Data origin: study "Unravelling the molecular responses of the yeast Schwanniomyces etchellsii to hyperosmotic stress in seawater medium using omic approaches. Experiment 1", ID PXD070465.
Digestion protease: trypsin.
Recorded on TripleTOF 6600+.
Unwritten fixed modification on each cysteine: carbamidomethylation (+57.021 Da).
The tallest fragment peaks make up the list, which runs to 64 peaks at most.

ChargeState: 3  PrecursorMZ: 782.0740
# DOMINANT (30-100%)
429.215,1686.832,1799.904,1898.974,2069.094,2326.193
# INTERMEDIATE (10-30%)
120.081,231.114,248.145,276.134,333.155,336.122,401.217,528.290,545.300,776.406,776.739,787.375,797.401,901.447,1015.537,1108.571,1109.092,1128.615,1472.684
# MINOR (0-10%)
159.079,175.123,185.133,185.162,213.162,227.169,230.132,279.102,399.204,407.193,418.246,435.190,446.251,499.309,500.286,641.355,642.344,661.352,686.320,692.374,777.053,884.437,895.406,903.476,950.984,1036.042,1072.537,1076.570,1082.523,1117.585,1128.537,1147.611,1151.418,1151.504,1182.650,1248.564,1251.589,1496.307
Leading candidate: QFGLVILTTSAGIMDHEEARR - near certain
Calculated mass: 2343.2005 Da; Bonds covered: 10 of 20; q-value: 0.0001; Observed mass: 2343.200 Da
Ion assignments: y6 797.401, y6++ 399.204, y12++ 686.320, y13 1472.684, y14++ 787.375, y15 1686.832, y16 1799.904, y17 1898.974, y19 2069.094, y20++ 1108.571, b2 276.134, b3 333.155, b5 545.300, y5-H2O 642.344, y7-NH3 895.406, b4-NH3 429.215, b5-NH3 528.290, b6-NH3 641.355, precursor-NH3+++ 776.406, imm F 120.081, precursor-NH3+++ iso1 776.739